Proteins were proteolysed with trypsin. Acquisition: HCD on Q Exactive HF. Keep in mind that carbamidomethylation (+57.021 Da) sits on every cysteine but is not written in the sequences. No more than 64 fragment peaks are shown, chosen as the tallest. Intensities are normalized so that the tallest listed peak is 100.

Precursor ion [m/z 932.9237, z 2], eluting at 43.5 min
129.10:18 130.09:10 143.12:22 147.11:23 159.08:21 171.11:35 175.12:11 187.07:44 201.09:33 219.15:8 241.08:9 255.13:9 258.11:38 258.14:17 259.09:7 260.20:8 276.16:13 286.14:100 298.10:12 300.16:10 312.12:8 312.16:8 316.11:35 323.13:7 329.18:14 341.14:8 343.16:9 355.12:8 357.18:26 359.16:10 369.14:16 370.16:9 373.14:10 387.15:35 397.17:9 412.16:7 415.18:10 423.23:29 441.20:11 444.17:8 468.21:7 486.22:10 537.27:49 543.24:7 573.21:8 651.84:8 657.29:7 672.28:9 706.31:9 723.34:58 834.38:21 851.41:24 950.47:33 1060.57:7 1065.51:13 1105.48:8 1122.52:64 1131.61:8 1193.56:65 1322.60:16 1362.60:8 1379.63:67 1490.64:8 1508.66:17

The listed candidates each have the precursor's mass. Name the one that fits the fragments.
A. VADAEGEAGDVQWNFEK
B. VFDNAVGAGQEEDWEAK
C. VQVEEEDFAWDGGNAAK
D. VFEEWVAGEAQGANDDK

Answer: A

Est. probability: 99%
Ion assignments:
| m/z | ion |
|---|---|
| 129.10 | y1-H2O |
| 130.09 | y1-NH3 |
| 143.12 | a2 |
| 147.11 | y1 |
| 159.08 | AD-CO internal |
| 171.11 | b2 |
| 187.07 | AD internal |
| 201.09 | AE internal |
| 258.11 | ADA internal |
| 258.14 | a3 |
| 276.16 | y2 |
| 286.14 | b3 |
| 298.10 | DAE-H2O internal |
| 316.11 | DAE internal |
| 329.18 | a4 |
| 343.16 | DVQ internal |
| 357.18 | b4 |
| 373.14 | DAEG internal |
| 387.15 | ADAE internal |
| 423.23 | y3 |
| 468.21 | b5-H2O |
| 486.22 | b5 |
| 537.27 | y4 |
| 543.24 | b6 |
| 672.28 | b7 |
| 723.34 | y5 |
| 834.38 | y6-NH3 |
| 851.41 | y6 |
| 950.47 | y7 |
| 1065.51 | y8 |
| 1105.48 | y9-NH3 |
| 1122.52 | y9 |
| 1193.56 | y10 |
| 1322.60 | y11 |
| 1362.60 | y12-NH3 |
| 1379.63 | y12 |
| 1490.64 | y13-H2O |
| 1508.66 | y13 |